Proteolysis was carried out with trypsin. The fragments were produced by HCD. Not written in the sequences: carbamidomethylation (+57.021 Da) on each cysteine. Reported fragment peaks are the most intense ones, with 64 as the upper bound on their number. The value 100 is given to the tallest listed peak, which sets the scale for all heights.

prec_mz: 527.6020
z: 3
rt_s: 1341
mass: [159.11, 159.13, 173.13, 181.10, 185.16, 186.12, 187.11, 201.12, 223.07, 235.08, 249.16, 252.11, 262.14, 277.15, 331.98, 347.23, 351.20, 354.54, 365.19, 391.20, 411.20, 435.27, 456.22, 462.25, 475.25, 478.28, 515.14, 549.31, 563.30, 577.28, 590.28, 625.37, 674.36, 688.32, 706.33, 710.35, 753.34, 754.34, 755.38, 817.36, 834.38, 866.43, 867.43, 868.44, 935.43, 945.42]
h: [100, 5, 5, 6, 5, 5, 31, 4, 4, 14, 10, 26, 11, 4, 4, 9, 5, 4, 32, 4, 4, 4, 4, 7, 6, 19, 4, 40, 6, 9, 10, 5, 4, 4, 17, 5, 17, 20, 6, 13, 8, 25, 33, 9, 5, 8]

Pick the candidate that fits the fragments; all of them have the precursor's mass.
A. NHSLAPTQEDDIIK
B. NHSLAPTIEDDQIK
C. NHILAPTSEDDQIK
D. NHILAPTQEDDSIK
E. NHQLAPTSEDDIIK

Final answer: D, NHILAPTQEDDSIK. The b and y ions that match come to 1 for A, 1 for B, 6 for C, 10 for D and 1 for E.

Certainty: 0.99
Fragment annotation: 235.08 b2-NH3, 252.11 b2, 347.23 y3, 365.19 b3, 435.27 int(HILA), 462.25 y4, 478.28 b4, 549.31 b5, 577.28 y5, 688.32 y6-H2O, 706.33 y6, 817.36 y7-NH3, 834.38 y7, 935.43 y8